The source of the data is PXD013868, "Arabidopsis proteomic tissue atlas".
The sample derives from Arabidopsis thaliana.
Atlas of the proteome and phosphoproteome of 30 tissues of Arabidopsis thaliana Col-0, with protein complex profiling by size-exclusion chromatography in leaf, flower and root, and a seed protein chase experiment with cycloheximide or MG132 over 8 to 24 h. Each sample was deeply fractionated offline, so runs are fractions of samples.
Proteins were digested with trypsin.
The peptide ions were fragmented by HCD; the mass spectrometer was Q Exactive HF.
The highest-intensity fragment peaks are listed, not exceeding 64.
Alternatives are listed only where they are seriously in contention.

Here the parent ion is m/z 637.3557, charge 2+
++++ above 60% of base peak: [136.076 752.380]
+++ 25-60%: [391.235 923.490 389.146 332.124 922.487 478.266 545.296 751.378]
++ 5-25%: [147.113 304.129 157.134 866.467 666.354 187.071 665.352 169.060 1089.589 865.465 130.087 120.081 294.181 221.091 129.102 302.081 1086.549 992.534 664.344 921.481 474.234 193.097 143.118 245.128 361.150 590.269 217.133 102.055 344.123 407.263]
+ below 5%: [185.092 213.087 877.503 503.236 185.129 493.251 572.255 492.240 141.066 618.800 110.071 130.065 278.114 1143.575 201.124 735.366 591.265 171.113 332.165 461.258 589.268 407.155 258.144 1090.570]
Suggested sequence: AIPDEELVFLK [98%]
Modified residues: none; Formula: C60H96N12O18; Monoisotopic mass: 1272.6966 Da; Cleavages seen: 5 of 10; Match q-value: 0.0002; Neutral mass: 1272.697 Da; Residues whose order the peaks leave open: A1-I2, E5-V8, F9-L10
Assignments: E immonium at 102.055, F immonium at 120.081, y1-H2O at 129.102, y1-NH3 at 130.087, y1 at 147.113, a2 at 157.134, b2 at 185.129, y3 at 407.263, y9^2 at 545.296, y7 at 877.503, y8 at 992.534, y9 at 1089.589
Another precursor seems to contribute: EGYGLSWSPFK, charge 2, m/z 635.81; its peaks: b2 at 187.071, y2 at 294.181, y3 at 391.235, b4 at 407.155, y4 at 478.266, y5 at 664.344, y6 at 751.378, y8 at 921.481